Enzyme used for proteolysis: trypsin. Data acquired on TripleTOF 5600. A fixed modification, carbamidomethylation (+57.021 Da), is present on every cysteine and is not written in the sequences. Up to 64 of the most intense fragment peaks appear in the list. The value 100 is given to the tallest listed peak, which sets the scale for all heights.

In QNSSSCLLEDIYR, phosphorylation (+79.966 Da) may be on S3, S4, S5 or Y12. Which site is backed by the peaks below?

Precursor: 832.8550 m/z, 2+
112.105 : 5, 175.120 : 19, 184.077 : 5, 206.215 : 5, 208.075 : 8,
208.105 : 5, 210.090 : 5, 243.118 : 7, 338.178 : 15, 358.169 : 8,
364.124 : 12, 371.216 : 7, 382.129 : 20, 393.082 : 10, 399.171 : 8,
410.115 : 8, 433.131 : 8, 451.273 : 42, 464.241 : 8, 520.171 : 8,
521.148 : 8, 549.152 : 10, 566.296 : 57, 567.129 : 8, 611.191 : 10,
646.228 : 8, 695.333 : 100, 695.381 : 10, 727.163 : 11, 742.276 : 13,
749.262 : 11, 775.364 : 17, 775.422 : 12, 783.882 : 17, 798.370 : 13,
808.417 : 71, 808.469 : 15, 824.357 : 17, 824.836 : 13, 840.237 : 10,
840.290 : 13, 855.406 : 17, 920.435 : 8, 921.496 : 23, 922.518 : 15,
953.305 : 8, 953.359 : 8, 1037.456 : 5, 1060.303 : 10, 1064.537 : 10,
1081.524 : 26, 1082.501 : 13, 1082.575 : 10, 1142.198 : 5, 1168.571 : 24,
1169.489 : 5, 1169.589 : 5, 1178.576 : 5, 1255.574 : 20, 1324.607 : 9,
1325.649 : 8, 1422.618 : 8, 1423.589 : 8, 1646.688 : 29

The position is S3, as in QNS(ph)SSCLLEDIYR. The ions b3 at 410.115 and y10 at 1255.574 fit S3 and not S4. Judged by b3 at 410.115, y9 at 1168.571 and y10 at 1255.574, the fit is to S3 and not to S5. Evidence: y4 at 566.296, y5 at 695.333 and y6 at 808.417. Fits S3. Does not fit Y12.

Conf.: strong
Alternative assignments: QNSS(ph)SCLLEDIYR - very weak
Peak assignments under the best match: {"y1": 175.120, "y2": 338.178, "b3-NH3": 393.082, "b3": 410.115, "y3": 451.273, "y4": 566.296, "b6-H3PO4": 646.228, "y5": 695.333, "b6-NH3": 727.163, "y6": 808.417, "y7": 921.496, "b8-NH3": 953.359, "y8": 1081.524, "y9": 1168.571, "y10": 1255.574, "y11-H3PO4": 1324.607, "y11": 1422.618}